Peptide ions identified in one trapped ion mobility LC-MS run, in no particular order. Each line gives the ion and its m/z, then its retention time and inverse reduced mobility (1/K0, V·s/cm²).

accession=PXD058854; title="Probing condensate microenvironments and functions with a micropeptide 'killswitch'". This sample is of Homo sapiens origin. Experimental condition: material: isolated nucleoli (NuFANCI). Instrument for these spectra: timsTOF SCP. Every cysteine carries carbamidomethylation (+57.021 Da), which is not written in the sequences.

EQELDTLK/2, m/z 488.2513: 19.1 min, 1/K0 0.847
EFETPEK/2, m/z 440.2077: 14.8 min, 1/K0 0.760
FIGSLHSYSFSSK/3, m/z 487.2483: 31.6 min, 1/K0 0.788
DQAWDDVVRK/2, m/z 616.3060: 25.0 min, 1/K0 0.920
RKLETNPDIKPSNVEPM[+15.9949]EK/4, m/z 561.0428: 17.6 min, 1/K0 0.892
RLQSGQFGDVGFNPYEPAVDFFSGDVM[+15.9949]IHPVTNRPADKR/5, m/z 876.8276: 49.7 min, 1/K0 1.043
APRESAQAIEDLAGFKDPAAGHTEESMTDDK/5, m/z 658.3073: 35.4 min, 1/K0 0.965
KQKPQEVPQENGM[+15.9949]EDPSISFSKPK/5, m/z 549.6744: 21.5 min, 1/K0 0.864
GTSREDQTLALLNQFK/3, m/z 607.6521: 42.4 min, 1/K0 0.892
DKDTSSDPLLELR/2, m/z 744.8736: 35.4 min, 1/K0 1.007
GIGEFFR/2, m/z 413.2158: 36.4 min, 1/K0 0.763
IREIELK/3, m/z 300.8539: 20.1 min, 1/K0 0.664
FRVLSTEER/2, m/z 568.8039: 20.2 min, 1/K0 0.909
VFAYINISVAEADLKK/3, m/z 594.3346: 45.2 min, 1/K0 0.889
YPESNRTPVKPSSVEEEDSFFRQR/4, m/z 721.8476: 28.9 min, 1/K0 0.958
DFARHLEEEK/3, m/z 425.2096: 16.5 min, 1/K0 0.744
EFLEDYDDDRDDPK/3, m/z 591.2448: 25.8 min, 1/K0 0.859
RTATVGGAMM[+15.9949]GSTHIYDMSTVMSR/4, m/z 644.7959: 34.4 min, 1/K0 0.919
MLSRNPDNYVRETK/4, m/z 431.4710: 18.1 min, 1/K0 0.758
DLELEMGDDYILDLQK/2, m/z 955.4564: 53.5 min, 1/K0 1.157
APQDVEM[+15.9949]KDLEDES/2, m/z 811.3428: 18.6 min, 1/K0 1.018
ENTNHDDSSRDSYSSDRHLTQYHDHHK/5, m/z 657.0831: 11.2 min, 1/K0 0.875
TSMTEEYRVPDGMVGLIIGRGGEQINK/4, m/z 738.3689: 46.6 min, 1/K0 1.018
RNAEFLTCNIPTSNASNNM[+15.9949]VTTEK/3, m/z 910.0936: 30.3 min, 1/K0 1.010
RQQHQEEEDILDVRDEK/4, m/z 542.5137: 20.4 min, 1/K0 0.819
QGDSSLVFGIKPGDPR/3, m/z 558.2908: 34.2 min, 1/K0 0.872
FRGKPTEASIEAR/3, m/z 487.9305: 14.2 min, 1/K0 0.847
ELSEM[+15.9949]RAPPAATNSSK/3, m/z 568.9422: 13.1 min, 1/K0 0.782
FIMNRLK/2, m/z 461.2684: 22.5 min, 1/K0 0.832
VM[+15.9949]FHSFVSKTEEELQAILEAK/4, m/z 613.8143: 56.6 min, 1/K0 0.849
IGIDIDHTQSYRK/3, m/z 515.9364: 22.6 min, 1/K0 0.787
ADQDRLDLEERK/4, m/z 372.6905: 15.6 min, 1/K0 0.683
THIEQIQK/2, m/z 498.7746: 12.1 min, 1/K0 0.828
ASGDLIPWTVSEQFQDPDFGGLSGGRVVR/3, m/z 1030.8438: 53.8 min, 1/K0 1.060
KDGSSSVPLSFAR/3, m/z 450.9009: 27.8 min, 1/K0 0.739
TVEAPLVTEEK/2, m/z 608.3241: 25.8 min, 1/K0 0.910
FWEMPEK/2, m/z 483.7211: 31.7 min, 1/K0 0.811
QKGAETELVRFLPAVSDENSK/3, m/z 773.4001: 40.0 min, 1/K0 0.944
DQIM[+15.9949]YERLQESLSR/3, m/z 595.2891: 31.3 min, 1/K0 0.838
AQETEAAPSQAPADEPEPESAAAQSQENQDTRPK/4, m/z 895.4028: 19.3 min, 1/K0 1.047
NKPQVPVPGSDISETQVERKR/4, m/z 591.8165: 22.9 min, 1/K0 0.858
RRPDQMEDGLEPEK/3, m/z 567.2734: 16.7 min, 1/K0 0.840
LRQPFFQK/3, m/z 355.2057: 23.7 min, 1/K0 0.701
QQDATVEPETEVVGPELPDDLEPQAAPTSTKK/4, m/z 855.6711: 40.3 min, 1/K0 1.077
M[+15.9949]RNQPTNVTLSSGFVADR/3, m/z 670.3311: 29.2 min, 1/K0 0.839
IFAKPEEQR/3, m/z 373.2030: 13.8 min, 1/K0 0.748
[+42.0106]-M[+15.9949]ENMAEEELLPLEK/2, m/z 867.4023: 47.6 min, 1/K0 1.126
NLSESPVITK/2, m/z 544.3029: 21.7 min, 1/K0 0.855
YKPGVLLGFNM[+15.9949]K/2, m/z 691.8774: 34.0 min, 1/K0 1.000
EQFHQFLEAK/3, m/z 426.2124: 26.9 min, 1/K0 0.778
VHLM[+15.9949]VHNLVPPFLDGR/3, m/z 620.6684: 43.6 min, 1/K0 0.844
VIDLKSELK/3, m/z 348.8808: 27.3 min, 1/K0 0.693
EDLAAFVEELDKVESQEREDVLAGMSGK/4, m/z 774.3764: 60.1 min, 1/K0 0.970
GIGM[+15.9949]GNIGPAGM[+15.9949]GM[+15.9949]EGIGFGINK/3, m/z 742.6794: 38.6 min, 1/K0 0.966
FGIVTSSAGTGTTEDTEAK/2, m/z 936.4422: 27.4 min, 1/K0 1.125
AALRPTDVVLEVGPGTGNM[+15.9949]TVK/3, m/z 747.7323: 37.7 min, 1/K0 1.008
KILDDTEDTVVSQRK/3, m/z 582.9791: 20.4 min, 1/K0 0.878
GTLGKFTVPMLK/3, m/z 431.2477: 40.6 min, 1/K0 0.720
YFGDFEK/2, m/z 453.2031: 26.8 min, 1/K0 0.806
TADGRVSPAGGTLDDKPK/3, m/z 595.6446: 14.3 min, 1/K0 0.914
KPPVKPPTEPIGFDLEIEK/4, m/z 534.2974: 39.1 min, 1/K0 0.855
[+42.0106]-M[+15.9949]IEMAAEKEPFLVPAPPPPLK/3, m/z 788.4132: 52.8 min, 1/K0 1.035
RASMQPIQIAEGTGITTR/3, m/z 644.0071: 34.2 min, 1/K0 0.898
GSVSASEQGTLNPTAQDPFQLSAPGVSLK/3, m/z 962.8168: 47.0 min, 1/K0 1.018
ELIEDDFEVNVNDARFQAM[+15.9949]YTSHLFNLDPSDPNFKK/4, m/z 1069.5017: 52.5 min, 1/K0 1.193
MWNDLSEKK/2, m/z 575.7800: 19.2 min, 1/K0 0.894
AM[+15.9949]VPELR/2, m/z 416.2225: 20.9 min, 1/K0 0.769
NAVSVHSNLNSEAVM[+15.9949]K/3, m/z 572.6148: 18.1 min, 1/K0 0.791
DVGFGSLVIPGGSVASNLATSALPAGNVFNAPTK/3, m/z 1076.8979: 61.7 min, 1/K0 1.175